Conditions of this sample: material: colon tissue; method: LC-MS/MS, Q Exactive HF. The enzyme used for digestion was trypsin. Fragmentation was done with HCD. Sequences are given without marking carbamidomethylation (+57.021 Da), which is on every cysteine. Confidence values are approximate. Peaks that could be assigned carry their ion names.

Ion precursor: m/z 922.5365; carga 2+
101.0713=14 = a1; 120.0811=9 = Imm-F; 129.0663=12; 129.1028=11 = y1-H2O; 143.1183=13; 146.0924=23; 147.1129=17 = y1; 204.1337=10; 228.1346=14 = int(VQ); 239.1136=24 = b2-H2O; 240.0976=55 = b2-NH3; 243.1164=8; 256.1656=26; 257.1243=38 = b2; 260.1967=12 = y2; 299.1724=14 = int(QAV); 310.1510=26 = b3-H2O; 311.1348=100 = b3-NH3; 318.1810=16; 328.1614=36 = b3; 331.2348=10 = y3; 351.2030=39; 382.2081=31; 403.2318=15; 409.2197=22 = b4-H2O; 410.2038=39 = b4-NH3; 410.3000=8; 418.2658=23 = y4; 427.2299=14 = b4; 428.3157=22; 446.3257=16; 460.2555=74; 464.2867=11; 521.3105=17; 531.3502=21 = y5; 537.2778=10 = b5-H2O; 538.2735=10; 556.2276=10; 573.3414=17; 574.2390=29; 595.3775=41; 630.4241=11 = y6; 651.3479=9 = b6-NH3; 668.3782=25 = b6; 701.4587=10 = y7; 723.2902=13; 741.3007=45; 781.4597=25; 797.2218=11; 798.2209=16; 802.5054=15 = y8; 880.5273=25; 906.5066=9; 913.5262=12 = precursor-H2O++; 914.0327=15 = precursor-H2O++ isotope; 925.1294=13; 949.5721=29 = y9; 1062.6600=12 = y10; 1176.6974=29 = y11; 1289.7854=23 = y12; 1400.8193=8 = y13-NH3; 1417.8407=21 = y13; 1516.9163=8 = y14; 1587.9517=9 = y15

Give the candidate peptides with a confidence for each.
QQAVQLNIFTAVLSALK
P(correct): 0.99